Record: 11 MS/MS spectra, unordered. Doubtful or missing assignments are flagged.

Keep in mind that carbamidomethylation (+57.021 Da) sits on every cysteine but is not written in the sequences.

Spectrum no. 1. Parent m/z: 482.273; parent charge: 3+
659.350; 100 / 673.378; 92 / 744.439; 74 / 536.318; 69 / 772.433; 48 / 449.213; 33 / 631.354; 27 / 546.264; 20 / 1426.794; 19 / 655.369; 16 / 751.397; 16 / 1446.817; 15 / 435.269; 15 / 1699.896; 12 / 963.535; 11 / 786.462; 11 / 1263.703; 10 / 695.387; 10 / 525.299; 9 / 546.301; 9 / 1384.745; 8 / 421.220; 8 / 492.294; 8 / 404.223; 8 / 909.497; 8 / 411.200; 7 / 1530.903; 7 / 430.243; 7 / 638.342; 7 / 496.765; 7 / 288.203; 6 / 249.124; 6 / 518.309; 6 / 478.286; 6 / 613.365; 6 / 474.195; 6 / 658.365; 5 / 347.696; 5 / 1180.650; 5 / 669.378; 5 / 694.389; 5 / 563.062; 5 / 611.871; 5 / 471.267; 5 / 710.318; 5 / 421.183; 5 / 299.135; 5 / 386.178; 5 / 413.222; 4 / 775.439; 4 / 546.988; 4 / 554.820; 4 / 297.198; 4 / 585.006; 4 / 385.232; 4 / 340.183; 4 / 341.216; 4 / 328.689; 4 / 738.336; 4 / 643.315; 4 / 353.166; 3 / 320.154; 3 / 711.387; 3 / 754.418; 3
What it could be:
#1 YREPLIHTFLR (confident)
Calculated mass: 1443.7987 Da | Neutral mass: 1443.797 Da
Ions assigned:
mz,ion
249.124,int. TF
288.203,y2
340.183,int. EPL
421.220,a3
435.269,y3
449.213,b3
496.765,b8-H2O 2+
518.309,y4-H2O
536.318,y4
546.264,b4
631.354,a5
655.369,y5-H2O
659.350,b5
673.378,y5
744.439,a6
754.418,b6-H2O
772.433,b6
786.462,y6
909.497,b7

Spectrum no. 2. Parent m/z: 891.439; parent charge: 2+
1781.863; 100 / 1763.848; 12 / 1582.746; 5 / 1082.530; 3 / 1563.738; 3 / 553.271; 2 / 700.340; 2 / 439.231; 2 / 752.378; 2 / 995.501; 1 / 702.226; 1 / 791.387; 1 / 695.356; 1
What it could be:
#1 SIHTNFSSGVGTTATSSK (probable)
Calculated mass: 1780.8592 Da | Neutral mass: 1780.863 Da
Ions assigned:
mz,ion
439.231,b4
553.271,b5
695.356,y7
700.340,b6
752.378,y8
995.501,y11
1082.530,y12
1563.738,y16-H2O
1781.863,parent

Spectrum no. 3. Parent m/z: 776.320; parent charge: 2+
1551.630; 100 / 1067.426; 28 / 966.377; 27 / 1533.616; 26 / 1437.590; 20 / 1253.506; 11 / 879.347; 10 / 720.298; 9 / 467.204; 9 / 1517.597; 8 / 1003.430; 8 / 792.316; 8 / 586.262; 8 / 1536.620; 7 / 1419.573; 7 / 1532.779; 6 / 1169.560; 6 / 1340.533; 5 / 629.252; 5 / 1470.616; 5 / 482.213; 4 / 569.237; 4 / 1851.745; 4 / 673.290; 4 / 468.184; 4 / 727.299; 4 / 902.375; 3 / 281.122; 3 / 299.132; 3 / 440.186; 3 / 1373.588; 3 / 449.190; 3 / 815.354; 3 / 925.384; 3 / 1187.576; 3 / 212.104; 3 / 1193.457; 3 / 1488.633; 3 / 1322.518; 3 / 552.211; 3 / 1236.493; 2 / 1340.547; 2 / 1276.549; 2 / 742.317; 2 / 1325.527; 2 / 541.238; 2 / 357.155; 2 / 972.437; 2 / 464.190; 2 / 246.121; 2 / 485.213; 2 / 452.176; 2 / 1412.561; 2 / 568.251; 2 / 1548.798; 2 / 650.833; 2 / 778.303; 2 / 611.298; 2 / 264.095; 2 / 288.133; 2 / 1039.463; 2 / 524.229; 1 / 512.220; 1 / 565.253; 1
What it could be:
#1 NPSWTSSYM(ox)CFR (confident)
Calculated mass: 1550.6282 Da | Neutral mass: 1550.625 Da
Ions assigned:
mz,ion
212.104,b2
281.122,b3-H2O
288.133,int. WT
299.132,b3
467.204,b4-H2O
468.184,b4-NH3
482.213,y3
485.213,b4
565.253,y4-CH4SO
568.251,b5-H2O
569.237,b5-NH3
586.262,b5
629.252,y4
673.290,b6
742.317,b7-H2O
792.316,y5
815.354,y6-CH4SO
879.347,y6
902.375,y7-CH4SO
966.377,y7
1003.430,y8-CH4SO
1067.426,y8
1236.493,y9-NH3
1253.506,y9
1322.518,y10-H2O
1340.547,y10
1373.588,y11-CH4SO
1419.573,y11-H2O
1437.590,y11
1551.630,parent

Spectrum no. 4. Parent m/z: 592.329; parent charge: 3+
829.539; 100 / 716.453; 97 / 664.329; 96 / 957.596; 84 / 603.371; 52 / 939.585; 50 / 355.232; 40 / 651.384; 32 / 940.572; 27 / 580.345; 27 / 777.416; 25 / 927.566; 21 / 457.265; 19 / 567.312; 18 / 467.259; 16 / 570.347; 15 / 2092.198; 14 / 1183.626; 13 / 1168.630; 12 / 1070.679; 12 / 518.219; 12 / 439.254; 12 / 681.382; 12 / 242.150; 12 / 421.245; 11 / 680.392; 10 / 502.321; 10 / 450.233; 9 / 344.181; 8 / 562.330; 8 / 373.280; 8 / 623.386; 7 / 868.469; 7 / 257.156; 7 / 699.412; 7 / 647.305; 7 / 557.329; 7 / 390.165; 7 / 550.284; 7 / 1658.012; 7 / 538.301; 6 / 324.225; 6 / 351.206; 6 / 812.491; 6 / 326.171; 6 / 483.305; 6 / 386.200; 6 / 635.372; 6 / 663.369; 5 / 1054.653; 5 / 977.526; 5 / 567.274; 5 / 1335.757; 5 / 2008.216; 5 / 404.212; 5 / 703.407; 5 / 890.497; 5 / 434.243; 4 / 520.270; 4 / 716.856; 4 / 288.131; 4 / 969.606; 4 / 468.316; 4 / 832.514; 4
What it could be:
#1 QGAPLIAFSLLPYEQK (confident)
Calculated mass: 1773.9665 Da | Neutral mass: 1773.965 Da
Ions assigned:
mz,ion
324.225,int. PLI
386.200,y3-H2O
390.165,int. PYE
404.212,y3
450.233,b5-NH3
467.259,b5
562.330,b6-H2O
567.274,y4
580.345,b6
623.386,a7
647.305,y5-NH3
651.384,b7
664.329,y5
777.416,y6
868.469,b9-NH3
890.497,y7
977.526,y8

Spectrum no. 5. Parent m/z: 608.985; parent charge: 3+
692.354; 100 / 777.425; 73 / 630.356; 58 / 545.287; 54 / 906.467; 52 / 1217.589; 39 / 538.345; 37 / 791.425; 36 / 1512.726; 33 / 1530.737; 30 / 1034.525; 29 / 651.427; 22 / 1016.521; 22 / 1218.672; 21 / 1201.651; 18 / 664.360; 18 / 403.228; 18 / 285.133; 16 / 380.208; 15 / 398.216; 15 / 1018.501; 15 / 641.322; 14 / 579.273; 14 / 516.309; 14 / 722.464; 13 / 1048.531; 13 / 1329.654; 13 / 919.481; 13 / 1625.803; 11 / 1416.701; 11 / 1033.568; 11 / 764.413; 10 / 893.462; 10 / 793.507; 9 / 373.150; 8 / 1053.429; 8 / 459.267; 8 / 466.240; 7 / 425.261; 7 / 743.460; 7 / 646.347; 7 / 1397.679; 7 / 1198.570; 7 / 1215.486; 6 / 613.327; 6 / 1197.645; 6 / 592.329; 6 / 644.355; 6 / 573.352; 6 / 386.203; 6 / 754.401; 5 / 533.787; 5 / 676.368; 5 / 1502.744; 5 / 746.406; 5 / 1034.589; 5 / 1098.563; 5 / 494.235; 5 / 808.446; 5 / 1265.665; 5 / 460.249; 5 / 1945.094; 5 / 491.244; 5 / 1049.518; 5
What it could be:
#1 HFIFFVQEFNLIDR (confident)
Calculated mass: 1823.9359 Da | Neutral mass: 1823.933 Da
Ions assigned:
mz,ion
285.133,b2
380.208,b3-H2O
386.203,y3-NH3
398.216,b3
403.228,y3
460.249,b7 2+
516.309,y4
545.287,b4
613.327,y5-NH3
630.356,y5
664.360,a5
692.354,b5
777.425,y6
791.425,b6
906.467,y7
919.481,b7
1016.521,y8-H2O
1034.525,y8
1048.531,b8

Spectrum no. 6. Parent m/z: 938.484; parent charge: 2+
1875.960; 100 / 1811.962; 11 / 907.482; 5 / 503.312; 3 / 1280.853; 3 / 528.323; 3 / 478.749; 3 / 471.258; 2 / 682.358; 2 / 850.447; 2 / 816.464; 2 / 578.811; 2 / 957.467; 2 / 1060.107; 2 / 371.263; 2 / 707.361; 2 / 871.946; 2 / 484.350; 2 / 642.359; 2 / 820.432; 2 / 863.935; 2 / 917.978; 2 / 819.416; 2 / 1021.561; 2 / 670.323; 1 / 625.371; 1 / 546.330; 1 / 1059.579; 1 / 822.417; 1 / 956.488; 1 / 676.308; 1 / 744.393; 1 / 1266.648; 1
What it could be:
#1 LTLAFGIGM(ox)HHAGLHER (probable)
Calculated mass: 1874.9574 Da | Neutral mass: 1874.953 Da
Ions assigned:
mz,ion
478.749,y8 2+
528.323,b5-H2O
546.330,b5
682.358,y6
819.416,y7
822.417,y15-H2O 2+
956.488,y8
1266.648,y12-CH4SO
1875.960,parent

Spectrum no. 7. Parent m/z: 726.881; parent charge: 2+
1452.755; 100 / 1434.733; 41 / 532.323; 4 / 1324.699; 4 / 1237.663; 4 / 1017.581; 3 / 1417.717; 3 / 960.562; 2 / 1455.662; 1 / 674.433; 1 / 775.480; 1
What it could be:
#1 APIYISHPENPSK (possible)
Neutral mass: 1451.747 Da
Ions assigned:
mz,ion
1452.755,parent

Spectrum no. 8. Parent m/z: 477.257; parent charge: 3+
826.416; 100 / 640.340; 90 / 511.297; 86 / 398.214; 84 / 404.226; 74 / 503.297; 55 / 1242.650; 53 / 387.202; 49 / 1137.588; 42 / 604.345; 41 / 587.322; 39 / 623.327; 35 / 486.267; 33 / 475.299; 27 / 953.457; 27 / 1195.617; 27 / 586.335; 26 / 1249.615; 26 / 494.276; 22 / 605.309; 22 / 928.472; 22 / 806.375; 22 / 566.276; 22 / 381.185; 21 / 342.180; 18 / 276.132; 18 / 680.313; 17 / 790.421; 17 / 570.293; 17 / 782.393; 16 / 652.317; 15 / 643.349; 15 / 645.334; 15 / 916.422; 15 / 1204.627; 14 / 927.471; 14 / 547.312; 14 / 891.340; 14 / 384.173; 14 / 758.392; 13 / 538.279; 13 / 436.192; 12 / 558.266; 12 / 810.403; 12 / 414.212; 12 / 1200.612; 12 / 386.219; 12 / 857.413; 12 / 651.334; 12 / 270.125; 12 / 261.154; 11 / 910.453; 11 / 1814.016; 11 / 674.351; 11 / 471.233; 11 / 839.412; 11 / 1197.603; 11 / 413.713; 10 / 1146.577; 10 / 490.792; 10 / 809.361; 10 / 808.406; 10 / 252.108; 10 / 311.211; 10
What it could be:
#1 KFQVTWELHNK (confident)
Calculated mass: 1428.7514 Da | Neutral mass: 1428.749 Da
Ions assigned:
mz,ion
252.108,int. HN
261.154,y2
276.132,int. FQ
381.185,y3-NH3
386.219,b3-H2O
387.202,b3-NH3
398.214,y3
404.226,b3
413.713,y6 2+
475.299,a4
486.267,b4-NH3
494.276,y4-NH3
503.297,b4
511.297,y4
586.335,b5-H2O
587.322,b5-NH3
604.345,b5
640.340,y5
651.334,y10 2+
790.421,b6
808.406,y6-H2O
826.416,y6
927.471,y7

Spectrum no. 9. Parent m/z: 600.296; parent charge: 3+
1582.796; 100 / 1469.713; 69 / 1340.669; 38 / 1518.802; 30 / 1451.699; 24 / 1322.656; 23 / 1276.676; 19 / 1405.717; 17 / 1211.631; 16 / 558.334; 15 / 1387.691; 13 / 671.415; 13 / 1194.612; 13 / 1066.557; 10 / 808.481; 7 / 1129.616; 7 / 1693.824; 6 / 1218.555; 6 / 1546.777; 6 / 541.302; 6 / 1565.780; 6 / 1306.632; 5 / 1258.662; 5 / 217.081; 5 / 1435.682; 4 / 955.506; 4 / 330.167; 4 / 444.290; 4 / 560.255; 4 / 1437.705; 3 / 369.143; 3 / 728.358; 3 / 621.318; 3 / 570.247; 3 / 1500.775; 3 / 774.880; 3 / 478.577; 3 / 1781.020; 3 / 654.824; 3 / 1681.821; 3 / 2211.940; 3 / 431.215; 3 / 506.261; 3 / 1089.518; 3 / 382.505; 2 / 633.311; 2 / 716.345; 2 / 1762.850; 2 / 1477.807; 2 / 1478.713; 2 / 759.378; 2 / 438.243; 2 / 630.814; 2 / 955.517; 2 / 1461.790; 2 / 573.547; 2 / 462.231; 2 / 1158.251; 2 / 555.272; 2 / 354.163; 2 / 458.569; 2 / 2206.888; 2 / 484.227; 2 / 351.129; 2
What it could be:
#1 SELEEQQM(ox)HLNVGLR (confident)
Calculated mass: 1797.8679 Da | Neutral mass: 1797.866 Da
Ions assigned:
mz,ion
217.081,b2
330.167,b3
444.290,y4
541.302,y5-NH3
558.334,y5
570.247,b5-H2O
671.415,y6
808.481,y7
955.517,y8
1066.557,y9-NH3
1194.612,y10-NH3
1211.631,y10
1276.676,y11-CH4SO
1322.656,y11-H2O
1340.669,y11
1405.717,y12-CH4SO
1451.699,y12-H2O
1469.713,y12
1518.802,y13-CH4SO
1565.780,y13-NH3
1582.796,y13
1693.824,y14-H2O

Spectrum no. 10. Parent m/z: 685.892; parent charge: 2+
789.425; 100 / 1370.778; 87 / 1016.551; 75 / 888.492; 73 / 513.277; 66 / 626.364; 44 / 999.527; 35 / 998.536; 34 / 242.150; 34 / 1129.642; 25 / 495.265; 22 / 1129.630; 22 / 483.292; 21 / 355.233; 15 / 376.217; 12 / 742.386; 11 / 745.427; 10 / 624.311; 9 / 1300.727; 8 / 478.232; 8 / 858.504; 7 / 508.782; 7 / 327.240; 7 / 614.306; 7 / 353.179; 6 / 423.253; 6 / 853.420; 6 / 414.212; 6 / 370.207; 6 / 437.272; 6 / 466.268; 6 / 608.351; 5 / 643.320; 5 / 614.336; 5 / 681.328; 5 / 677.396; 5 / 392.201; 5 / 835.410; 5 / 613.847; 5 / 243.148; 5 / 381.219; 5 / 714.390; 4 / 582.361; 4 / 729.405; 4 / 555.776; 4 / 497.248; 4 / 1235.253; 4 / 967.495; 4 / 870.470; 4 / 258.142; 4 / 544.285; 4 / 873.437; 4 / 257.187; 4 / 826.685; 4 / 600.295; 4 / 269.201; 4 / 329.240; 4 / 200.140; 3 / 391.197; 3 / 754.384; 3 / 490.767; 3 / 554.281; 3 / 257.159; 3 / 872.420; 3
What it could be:
#1 AGLLQVYIHTQK (confident)
Calculated mass: 1369.7718 Da | Neutral mass: 1369.769 Da
Ions assigned:
mz,ion
242.150,b3
257.159,y2-H2O
258.142,y2-NH3
327.240,a4
355.233,b4
376.217,y3
391.197,int. QVY
414.212,int. YIH
466.268,b5-NH3
483.292,b5
495.265,y4-H2O
508.782,y8 2+
513.277,y4
582.361,b6
608.351,y5-H2O
626.364,y5
745.427,b7
789.425,y6
858.504,b8
888.492,y7
998.536,y8-H2O
999.527,y8-NH3
1016.551,y8
1129.642,y9
1370.778,parent

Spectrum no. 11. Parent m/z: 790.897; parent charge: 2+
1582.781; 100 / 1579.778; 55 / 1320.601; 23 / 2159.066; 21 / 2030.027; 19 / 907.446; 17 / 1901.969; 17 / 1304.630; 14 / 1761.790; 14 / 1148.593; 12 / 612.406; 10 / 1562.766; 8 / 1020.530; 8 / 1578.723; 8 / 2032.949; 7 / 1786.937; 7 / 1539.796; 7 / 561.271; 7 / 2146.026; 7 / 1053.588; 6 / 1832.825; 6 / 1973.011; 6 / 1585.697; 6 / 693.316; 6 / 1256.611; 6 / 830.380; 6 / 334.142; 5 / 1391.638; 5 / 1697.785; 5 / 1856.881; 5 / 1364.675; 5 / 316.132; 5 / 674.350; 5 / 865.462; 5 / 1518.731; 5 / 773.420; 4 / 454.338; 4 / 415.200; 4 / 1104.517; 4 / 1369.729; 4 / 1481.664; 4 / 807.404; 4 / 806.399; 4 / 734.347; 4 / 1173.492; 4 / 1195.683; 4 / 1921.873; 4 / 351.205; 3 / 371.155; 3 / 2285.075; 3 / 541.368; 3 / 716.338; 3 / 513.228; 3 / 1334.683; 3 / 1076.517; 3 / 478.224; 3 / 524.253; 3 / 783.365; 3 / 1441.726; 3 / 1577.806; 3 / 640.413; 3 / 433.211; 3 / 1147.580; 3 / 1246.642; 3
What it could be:
#1 M(ox)VSVQITLTNTSDR (probable)
Calculated mass: 1579.7876 Da | Neutral mass: 1579.779 Da
Ions assigned:
mz,ion
316.132,b3-H2O
334.142,b3
415.200,b4-H2O
433.211,b4
478.224,y4
561.271,b5
674.350,b6
693.316,y6
806.399,y7
807.404,y7 13C
907.446,y8
1020.530,y9
1148.593,y10
1334.683,y12

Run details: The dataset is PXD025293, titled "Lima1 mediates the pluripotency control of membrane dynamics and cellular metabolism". Taxonomy: Mus musculus. Enzyme used for proteolysis: trypsin. The instrument in this experiment was timsTOF Pro. Multiply charged fragments may be listed at their singly charged m/z, since the data were charge-deconvoluted.